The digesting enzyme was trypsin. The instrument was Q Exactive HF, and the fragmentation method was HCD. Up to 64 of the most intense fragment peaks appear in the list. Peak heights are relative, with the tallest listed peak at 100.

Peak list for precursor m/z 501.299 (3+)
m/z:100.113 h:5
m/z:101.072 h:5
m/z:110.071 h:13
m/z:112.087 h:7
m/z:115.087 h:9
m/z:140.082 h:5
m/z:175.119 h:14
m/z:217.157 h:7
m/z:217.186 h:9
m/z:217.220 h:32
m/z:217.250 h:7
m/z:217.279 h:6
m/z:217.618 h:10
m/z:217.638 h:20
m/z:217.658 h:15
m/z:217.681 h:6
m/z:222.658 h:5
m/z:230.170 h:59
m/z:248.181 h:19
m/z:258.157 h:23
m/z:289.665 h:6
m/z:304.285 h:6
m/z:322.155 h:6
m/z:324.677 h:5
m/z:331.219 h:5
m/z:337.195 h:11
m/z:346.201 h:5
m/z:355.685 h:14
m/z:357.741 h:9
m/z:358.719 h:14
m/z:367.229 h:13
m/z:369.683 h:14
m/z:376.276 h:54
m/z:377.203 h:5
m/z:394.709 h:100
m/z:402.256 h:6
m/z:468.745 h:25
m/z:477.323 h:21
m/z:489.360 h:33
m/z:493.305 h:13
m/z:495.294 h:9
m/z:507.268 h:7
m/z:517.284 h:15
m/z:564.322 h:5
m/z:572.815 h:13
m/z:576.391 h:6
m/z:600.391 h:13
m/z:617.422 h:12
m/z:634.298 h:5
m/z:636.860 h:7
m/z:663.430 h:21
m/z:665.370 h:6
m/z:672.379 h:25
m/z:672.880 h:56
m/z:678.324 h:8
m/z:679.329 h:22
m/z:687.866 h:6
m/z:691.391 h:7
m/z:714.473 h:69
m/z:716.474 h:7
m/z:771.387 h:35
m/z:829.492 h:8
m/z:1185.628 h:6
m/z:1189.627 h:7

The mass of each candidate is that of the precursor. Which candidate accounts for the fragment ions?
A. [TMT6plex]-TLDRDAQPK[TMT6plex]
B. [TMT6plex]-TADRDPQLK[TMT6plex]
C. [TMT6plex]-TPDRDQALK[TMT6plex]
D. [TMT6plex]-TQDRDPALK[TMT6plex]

B fits best. Matched b and y ion counts: 2 for A, 13 for B, 4 for C and 4 for D.

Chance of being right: 99%
Ions assigned: 101.072 -> imm. Q, 112.087 -> imm. R-NH3, 230.170 -> tag ion, 331.219 -> b1, 337.195 -> b4^2+, 357.741 -> y4^2+, 376.276 -> y1, 394.709 -> b5^2+, 402.256 -> b2, 489.360 -> y2, 493.305 -> y6^2+, 495.294 -> p-H2O^3+, 507.268 -> b7^2+, 517.284 -> b3, 600.391 -> y3-NH3, 617.422 -> y3, 714.473 -> y4, 771.387 -> b5-NH3, 829.492 -> y5